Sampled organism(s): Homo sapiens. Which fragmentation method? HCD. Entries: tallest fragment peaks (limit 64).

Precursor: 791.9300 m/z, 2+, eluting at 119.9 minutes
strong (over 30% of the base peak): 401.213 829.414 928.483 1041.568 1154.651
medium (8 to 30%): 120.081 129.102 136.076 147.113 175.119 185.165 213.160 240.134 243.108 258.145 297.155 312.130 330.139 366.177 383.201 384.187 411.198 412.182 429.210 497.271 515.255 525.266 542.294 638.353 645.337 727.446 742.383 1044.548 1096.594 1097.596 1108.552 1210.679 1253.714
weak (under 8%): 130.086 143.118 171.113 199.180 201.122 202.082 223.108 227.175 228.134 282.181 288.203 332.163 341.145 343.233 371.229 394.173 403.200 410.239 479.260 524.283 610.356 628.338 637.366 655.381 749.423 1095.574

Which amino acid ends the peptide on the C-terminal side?
It is arginine (R).

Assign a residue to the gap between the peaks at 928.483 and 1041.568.
The residue mass of leucine or isoleucine (L/I) is 113.084, which matches the gap of 113.085.

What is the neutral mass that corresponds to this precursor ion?
It is 1581.845 Da, since (m/z − 1.00728) × 2 gives that value.

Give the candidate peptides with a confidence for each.
AGNSVLLVSNLNPER
Match confidence: 99%

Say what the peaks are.
y1: 175.119
int VL-CO: 185.165
int LL-CO: 199.180
int NS: 202.082
int VL: 213.160
int LL: 227.175
int NL: 228.134
b3: 243.108
b4-H2O: 312.130
b4: 330.139
int NPE: 341.145
y3-H2O: 383.201
y3-NH3: 384.187
y3: 401.213
b5-H2O: 411.198
b5-NH3: 412.182
b5: 429.210
y4: 515.255
b6-H2O: 524.283
b6-NH3: 525.266
b6: 542.294
y5: 628.338
b7-H2O: 637.366
b7-NH3: 638.353
b7: 655.381
y6: 742.383
y7: 829.414
y8: 928.483
y9: 1041.568
y10: 1154.651
y11: 1253.714